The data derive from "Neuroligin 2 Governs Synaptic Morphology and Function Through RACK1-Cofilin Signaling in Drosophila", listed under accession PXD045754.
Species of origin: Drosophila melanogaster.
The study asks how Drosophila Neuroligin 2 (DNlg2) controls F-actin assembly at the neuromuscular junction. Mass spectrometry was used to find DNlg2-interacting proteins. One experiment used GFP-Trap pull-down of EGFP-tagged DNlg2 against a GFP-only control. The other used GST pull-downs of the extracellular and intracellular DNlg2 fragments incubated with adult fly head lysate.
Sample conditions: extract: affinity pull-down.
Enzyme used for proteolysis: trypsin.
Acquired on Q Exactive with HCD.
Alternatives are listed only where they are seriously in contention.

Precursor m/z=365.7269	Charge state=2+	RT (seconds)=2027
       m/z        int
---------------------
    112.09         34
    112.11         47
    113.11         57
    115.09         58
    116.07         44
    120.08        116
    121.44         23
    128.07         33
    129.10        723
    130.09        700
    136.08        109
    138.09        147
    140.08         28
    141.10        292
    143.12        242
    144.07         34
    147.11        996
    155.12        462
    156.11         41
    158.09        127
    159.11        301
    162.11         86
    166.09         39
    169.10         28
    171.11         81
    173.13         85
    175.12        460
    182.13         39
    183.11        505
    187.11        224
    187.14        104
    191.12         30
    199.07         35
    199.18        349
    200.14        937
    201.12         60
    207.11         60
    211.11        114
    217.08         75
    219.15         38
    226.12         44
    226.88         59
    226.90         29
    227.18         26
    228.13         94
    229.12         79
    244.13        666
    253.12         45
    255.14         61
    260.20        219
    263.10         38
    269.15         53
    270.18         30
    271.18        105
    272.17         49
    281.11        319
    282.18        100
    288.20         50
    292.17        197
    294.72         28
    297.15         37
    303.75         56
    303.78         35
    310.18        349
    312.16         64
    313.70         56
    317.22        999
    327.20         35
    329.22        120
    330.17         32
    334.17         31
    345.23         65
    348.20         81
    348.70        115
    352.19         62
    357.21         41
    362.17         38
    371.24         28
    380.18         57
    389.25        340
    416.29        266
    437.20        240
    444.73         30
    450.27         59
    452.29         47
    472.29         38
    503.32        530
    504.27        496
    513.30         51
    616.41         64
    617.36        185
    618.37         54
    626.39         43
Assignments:
y1-H2O	129.10
y1-NH3	130.09
y1	147.11
a2	200.14
b2-NH3	211.11
internal-SVG-H2O	226.12
b2	228.13
internal-SVG	244.13
y2	260.20
internal-VGL	270.18
b3-H2O	297.15
y3	317.22
precursor-NH3²⁺	357.21
y4	416.29
y5	503.32
y6	616.41
First choice: NLSVGLK
Confidence: 98%
Also possible: nothing close
PTMs: none
Monoisotopic mass: 729.4385 Da
Error: +1.0 ppm
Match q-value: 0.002
Taxon: Drosophila melanogaster
Residues the ladder does not order: none